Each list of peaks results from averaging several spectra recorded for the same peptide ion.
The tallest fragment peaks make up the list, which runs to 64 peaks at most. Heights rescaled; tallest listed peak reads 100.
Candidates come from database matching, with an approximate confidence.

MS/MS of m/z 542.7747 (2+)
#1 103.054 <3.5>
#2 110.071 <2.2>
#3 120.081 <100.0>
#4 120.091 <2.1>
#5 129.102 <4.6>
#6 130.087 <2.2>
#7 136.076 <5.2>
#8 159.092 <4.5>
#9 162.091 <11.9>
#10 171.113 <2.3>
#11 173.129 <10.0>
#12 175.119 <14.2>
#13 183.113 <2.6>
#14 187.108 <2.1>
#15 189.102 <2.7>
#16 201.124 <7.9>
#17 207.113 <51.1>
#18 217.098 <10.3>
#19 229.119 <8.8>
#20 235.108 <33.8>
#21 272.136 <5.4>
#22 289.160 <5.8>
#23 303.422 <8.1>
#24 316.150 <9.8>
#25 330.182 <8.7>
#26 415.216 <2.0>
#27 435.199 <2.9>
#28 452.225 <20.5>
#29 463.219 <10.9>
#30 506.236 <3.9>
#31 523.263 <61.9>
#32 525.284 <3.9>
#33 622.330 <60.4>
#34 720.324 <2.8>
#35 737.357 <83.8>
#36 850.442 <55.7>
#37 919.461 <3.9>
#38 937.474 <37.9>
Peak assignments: y1+ at 175.119, y2+ at 289.160, y3+ at 452.225, y4+ at 523.263, y5+ at 622.330, y6+ at 737.357, y7+ at 850.442, y8+ at 937.474, b2+ at 235.108, b4+ at 463.219, y2-NH3+ at 272.136, y3-NH3+ at 435.199, y4-NH3+ at 506.236, y8-H2O+ at 919.461, b2-H2O+ at 217.098, b3-H2O+ at 330.182, a2+ at 207.113, int VA at 171.113, int SL-CO at 173.129, int SL-H2O at 183.113, int SL at 201.124, int LD at 229.119, int SLD at 316.150, int SLDV at 415.216, immonium F at 120.081, immonium Y at 136.076
Top hit: FSLDVAYNR (prob. 99%)
Calculated monoisotopic mass: 1083.5349 Da

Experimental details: This sample is of Escherichia coli origin. Tandem mass spectra were obtained by HCD.